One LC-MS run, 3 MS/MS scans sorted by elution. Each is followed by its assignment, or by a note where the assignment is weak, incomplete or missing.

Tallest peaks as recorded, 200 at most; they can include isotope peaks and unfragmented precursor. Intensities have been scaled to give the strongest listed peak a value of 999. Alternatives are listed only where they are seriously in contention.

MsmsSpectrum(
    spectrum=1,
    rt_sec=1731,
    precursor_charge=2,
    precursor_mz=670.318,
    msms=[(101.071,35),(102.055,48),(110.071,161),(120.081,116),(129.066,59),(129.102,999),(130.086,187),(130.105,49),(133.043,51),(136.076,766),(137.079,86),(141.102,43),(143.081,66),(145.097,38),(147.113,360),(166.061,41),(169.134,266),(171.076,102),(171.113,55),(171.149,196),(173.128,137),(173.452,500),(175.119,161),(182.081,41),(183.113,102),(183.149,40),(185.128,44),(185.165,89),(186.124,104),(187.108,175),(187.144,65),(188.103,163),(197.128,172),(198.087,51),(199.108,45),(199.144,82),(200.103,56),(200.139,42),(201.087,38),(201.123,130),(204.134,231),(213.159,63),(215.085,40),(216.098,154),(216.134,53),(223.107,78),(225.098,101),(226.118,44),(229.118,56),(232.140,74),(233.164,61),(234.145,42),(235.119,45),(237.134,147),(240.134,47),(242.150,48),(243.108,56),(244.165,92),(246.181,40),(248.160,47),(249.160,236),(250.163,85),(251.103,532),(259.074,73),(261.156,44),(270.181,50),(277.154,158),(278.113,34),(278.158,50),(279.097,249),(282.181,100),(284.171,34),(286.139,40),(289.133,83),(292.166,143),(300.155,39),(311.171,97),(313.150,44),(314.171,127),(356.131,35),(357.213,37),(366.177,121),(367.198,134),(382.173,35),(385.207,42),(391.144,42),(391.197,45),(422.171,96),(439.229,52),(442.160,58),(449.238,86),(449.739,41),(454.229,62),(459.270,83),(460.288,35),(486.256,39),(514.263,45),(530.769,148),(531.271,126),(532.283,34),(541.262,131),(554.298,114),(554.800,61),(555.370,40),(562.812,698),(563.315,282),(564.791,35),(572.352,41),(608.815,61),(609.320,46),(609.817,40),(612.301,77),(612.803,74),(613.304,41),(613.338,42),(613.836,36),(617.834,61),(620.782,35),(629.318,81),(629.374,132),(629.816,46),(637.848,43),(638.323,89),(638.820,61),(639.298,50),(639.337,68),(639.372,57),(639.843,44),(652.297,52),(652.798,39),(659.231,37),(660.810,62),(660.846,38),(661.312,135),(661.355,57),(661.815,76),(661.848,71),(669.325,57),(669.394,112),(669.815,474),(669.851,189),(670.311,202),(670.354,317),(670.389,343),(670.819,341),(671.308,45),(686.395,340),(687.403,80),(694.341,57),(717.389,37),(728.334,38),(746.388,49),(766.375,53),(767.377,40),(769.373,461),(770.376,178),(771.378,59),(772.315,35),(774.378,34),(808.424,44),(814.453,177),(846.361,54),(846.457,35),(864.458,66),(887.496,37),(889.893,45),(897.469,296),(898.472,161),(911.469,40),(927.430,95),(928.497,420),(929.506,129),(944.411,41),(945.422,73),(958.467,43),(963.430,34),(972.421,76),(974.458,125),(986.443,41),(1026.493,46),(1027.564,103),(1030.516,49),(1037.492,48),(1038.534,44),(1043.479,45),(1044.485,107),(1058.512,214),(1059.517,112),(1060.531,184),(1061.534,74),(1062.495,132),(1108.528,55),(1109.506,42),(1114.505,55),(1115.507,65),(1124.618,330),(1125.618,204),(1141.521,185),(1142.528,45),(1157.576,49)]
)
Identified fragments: 102.055 = immonium E; 129.102 = y1-H2O+; 130.086 = y1-NH3+; 130.105 = y1-H2O+ isotope; 136.076 = immonium Y; 137.079 = immonium Y isotope; 147.113 = y1+; 186.124 = y2-H2O+; 187.108 = y2-NH3+; 204.134 = y2+; 251.103 = a2+; 279.097 = b2+; 357.213 = internal-KVE; 367.198 = y3+; 442.160 = b3+; 449.238 = y8++; 449.739 = y8++ isotope; 454.229 = y4+; 530.769 = y9++; 531.271 = y9++ isotope; 541.262 = y5+; 554.298 = internal-YYKV; 612.301 = y10++; 612.803 = y10++ isotope; 613.304 = y10++ 2nd isotope; 652.297 = b5-NH3+; 660.810 = precursor-H2O++; 661.312 = precursor-H2O++ isotope; 661.815 = precursor-H2O++ 2nd isotope; 669.815 = precursor++; 670.311 = precursor++ isotope; 769.373 = y7+; 770.376 = y7+ isotope; 771.378 = y7+ 2nd isotope; 897.469 = y8+; 898.472 = y8+ isotope; 1060.531 = y9+; 1061.534 = y9+ isotope
Sequences that fit: {"DYYKVESSYGK as its M+1 isotope": 0.99}
PTMs: none | Molecular formula: C61H87N13O21 | Calculated monoisotopic mass: 1337.6139 Da | Measured neutral mass: 1338.621 Da (M+1 peak)

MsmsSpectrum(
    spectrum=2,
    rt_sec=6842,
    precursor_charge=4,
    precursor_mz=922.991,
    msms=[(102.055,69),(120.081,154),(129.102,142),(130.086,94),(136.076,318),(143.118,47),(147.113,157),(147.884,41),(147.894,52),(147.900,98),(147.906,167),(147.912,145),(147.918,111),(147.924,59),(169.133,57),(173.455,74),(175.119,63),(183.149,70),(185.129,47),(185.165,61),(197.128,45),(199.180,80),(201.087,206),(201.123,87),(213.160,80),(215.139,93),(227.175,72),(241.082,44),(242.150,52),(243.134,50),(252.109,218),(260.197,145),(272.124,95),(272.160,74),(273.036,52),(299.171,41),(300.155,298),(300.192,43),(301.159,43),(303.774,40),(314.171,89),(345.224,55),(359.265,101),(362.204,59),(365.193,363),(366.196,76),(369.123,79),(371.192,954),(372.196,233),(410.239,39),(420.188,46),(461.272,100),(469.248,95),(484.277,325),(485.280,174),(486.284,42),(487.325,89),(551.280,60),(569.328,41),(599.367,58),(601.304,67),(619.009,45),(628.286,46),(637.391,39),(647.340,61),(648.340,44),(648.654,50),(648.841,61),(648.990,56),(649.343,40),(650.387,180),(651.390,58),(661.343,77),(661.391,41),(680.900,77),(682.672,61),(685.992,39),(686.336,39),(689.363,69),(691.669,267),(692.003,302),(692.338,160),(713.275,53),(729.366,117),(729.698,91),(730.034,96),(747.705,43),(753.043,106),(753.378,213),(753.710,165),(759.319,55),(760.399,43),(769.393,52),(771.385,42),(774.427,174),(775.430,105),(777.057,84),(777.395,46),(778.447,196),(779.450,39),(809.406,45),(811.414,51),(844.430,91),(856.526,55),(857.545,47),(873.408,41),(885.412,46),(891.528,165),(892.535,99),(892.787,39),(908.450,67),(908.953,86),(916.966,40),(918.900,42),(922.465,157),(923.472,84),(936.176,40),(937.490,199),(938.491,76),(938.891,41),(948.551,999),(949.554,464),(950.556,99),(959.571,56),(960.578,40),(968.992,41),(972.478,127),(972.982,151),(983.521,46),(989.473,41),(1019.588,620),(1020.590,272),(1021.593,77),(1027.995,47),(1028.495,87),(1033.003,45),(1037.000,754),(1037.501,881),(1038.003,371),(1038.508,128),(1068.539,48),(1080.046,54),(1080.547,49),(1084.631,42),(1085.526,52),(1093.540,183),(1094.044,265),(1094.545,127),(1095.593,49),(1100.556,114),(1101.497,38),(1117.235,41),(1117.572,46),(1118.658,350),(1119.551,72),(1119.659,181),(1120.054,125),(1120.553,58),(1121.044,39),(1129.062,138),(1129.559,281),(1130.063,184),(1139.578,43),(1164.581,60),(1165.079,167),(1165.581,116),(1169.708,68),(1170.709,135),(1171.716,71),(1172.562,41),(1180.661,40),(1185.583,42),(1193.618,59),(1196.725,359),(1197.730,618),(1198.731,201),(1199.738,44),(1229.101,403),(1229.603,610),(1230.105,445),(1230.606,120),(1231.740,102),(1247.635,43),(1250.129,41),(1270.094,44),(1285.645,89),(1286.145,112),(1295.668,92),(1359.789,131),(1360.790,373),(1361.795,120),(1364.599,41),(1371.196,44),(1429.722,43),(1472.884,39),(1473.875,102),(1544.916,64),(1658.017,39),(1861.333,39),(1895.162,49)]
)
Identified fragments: 102.055 = immonium E; 129.102 = y1-H2O+; 130.086 = y1-NH3+; 136.076 = immonium Y; 147.113 = y1+; 185.129 = internal-AI; 185.165 = internal-IV-CO; 197.128 = internal-TL-H2O; 201.087 = internal-AE; 213.160 = internal-IV; 215.139 = internal-TL; 242.150 = internal-IQ; 243.134 = internal-EL; 252.109 = b2+; 260.197 = y2+; 272.124 = internal-AAE; 299.171 = internal-GIQ; 314.171 = internal-ELA; 359.265 = y3+; 365.193 = b3+; 366.196 = b3+ isotope; 371.192 = internal-QEL; 372.196 = internal-QEL isotope; 410.239 = internal-LPQA; 420.188 = internal-QYQ; 469.248 = b8++; 487.325 = y4+; 601.304 = b10++; 648.654 = b16+++; 648.841 = b11-H2O++; 648.990 = b16+++ isotope; 649.343 = b11-H2O++ isotope; 650.387 = y5+; 651.390 = y5+ isotope; 661.343 = b6+; 680.900 = y12++; 691.669 = b17+++; 692.003 = b17+++ isotope; 692.338 = b17+++ 2nd isotope; 729.366 = b18+++; 729.698 = b18+++ isotope; 730.034 = b18+++ 2nd isotope; 753.043 = b19+++; 753.378 = b19+++ isotope; 753.710 = b19+++ 2nd isotope; 774.427 = b7+; 775.430 = b7+ isotope; 778.447 = y6+; 779.450 = y6+ isotope; 891.528 = y7+; 892.535 = y7+ isotope; 908.450 = b15++; 908.953 = b15++ isotope; 937.490 = b8+; 938.491 = b8+ isotope; 948.551 = y8+; 949.554 = y8+ isotope; 950.556 = y8+ 2nd isotope; 972.478 = b16++; 972.982 = b16++ isotope; 1019.588 = y9+; 1020.590 = y9+ isotope; 1021.593 = y9+ 2nd isotope; 1027.995 = b17-H2O++; 1028.495 = b17-NH3++; 1037.000 = b17++; 1037.501 = b17++ isotope; 1038.003 = b17++ 2nd isotope; 1038.508 = b17++ 3rd isotope; 1093.540 = b18++; 1094.044 = b18++ isotope; 1094.545 = b18++ 2nd isotope; 1100.556 = b9+; 1118.658 = y10+; 1119.659 = y10+ isotope; 1120.054 = b19-H2O++; 1120.553 = b19-H2O++ isotope; 1129.062 = b19++; 1129.559 = b19++ isotope; 1130.063 = b19++ 2nd isotope; 1164.581 = b20++; 1165.079 = b20++ isotope; 1165.581 = b20++ 2nd isotope; 1229.101 = b21++; 1229.603 = b21++ isotope; 1230.105 = b21++ 2nd isotope; 1230.606 = b21++ 3rd isotope; 1231.740 = y11+; 1285.645 = b22++; 1286.145 = b22++ isotope; 1360.790 = y12+; 1361.795 = y12+ isotope; 1429.722 = b12+
Sequences that fit: {"NHLPQAIYYTLDKEEQELAAEIVAGIQYQVLK as its M+1 isotope": 0.99}
PTMs: none | Molecular formula: C168H263N41O52 | Calculated monoisotopic mass: 3686.9196 Da | Measured neutral mass: 3687.935 Da (M+1 peak)

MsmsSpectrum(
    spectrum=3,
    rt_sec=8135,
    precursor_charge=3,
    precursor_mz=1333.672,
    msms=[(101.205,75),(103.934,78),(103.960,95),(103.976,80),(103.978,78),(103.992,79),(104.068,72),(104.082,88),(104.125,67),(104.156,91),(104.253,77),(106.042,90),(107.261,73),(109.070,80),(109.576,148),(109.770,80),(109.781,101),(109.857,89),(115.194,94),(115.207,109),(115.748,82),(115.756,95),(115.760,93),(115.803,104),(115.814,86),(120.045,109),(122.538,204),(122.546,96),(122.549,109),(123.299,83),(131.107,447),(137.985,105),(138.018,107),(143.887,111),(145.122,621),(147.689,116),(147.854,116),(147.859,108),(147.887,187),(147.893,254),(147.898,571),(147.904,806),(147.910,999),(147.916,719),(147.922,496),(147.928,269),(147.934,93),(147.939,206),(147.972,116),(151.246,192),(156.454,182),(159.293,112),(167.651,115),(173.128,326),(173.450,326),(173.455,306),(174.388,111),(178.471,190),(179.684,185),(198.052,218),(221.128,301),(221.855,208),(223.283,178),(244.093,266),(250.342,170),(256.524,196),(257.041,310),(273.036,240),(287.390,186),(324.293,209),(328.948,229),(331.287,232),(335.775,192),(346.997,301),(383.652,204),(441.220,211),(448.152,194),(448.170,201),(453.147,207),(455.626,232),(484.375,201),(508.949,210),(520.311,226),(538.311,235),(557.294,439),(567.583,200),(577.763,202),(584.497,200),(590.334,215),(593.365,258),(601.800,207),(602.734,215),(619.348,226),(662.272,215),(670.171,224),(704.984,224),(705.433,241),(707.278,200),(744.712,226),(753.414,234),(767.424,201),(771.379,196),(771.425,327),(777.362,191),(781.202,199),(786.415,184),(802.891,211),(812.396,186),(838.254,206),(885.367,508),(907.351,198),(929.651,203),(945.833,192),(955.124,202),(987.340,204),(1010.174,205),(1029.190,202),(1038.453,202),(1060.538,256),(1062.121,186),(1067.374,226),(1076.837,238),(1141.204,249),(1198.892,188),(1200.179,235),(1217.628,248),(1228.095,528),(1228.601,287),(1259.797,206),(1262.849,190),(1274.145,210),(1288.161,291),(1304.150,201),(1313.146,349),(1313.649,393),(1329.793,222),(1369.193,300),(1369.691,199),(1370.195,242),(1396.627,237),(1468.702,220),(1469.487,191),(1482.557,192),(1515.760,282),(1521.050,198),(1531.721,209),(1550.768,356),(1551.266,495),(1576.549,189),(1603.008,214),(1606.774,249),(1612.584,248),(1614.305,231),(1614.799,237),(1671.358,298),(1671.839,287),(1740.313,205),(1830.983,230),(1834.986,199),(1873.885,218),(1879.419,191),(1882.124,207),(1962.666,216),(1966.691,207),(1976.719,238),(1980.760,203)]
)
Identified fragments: nothing assigned
Sequences that fit: unknown
Measured neutral mass: 3997.994 Da

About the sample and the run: The study covers Sulfurospirillum multivorans and Sulfurospirillum cavolei NBRC 109482. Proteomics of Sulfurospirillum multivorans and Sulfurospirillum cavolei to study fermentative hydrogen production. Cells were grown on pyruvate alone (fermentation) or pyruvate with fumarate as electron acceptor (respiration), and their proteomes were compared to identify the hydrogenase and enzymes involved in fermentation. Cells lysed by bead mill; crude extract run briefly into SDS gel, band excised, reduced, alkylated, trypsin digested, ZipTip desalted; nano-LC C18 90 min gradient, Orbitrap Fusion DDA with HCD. The sample: material: cells; extract: crude extract, short SDS gel cleanup. The peptides result from digestion with trypsin. The instrument in this experiment was Orbitrap Fusion; ions were fragmented by HCD.